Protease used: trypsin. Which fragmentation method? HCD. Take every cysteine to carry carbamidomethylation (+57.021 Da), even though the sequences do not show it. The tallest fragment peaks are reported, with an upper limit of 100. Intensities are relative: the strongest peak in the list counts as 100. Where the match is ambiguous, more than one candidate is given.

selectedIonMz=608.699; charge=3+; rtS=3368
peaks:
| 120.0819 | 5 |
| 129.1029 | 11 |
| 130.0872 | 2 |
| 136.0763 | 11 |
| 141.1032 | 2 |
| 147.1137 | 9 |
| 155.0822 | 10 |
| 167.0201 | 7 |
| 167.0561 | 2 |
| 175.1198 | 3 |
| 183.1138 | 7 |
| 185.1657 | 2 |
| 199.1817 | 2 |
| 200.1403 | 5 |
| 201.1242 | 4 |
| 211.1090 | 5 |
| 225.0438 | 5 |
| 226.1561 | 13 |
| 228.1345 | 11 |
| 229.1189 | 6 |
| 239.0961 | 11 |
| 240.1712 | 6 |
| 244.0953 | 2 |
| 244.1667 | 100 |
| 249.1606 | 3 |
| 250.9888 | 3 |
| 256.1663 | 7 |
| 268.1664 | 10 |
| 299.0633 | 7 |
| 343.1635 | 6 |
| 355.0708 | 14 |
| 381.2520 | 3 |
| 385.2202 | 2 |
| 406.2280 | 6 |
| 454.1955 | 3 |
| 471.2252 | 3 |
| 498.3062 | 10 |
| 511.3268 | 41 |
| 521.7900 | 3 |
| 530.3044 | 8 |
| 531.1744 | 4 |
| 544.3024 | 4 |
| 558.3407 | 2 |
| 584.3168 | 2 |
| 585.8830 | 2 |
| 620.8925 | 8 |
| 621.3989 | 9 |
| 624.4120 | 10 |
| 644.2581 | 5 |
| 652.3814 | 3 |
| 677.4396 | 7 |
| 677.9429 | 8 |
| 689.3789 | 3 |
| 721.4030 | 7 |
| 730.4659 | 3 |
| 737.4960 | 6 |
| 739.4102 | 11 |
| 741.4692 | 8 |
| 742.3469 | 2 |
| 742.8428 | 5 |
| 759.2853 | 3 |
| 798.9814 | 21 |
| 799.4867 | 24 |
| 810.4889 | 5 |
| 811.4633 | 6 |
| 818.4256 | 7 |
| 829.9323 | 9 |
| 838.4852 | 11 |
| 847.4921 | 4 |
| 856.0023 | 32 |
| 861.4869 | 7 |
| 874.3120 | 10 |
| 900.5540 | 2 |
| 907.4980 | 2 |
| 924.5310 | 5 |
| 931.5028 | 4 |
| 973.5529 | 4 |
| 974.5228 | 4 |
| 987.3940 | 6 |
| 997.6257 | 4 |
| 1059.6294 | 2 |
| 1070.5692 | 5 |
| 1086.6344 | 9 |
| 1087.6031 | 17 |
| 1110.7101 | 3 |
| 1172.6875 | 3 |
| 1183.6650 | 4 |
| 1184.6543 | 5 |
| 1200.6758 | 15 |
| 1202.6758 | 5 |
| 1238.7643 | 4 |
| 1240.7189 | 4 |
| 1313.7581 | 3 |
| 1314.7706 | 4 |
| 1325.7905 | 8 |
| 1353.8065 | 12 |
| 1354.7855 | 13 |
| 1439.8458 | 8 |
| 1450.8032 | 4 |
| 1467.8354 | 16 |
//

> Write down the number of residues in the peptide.
16 residues.

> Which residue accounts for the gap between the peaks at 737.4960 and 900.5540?
The match is tyrosine (Y): gap 163.0580, residue mass 163.0633.

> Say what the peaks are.
y1 +K 147.1137, y2 +P 244.1667, y5 +PGI 511.3268, y5^2 256.1663, y6 +I 624.4120, y7 +I 737.4960, y8 +Y 900.5540, y11^2 +ARL 620.8925, y12^2 +L 677.4396, y13^2 +Q 741.4692, y14^2 +D 798.9814, y15^2 +N 856.0023, b2 +IN 228.1345, b3 +D 343.1635, b4 +Q 471.2252, b7^2 +LAR 406.2280, b8 +L 924.5310, b9 +Y 1087.6031, b9^2 544.3024, b10 +I 1200.6758, b11 +I 1313.7581, b13 +PG 1467.8354, y1-H2O 129.1029, y1-NH3 130.0872, y2-H2O 226.1561, y15-NH3^2 847.4921, b2-NH3 211.1090, b4-NH3 454.1955, b8-NH3 907.4980, b9-NH3 1070.5692, b10-NH3 1183.6650, b13-NH3 1450.8032, a2 200.1403, a10 1172.6875, a13 1439.8458, internal-PG 155.0822, internal-DQ 244.0953, internal-IPG 268.1664, internal-IIPG 381.2520, imm Y 136.0763, y11^2 13C 621.3989, y12^2 13C 677.9429, y14^2 13C 799.4867, b11 13C 1314.7706

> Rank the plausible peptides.
INDQLARLYIIPGIPK
Match confidence: near certain, 99%

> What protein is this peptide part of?
m7GpppN-mRNA hydrolase (DCP2, Q8IU60), residues 167 to 182.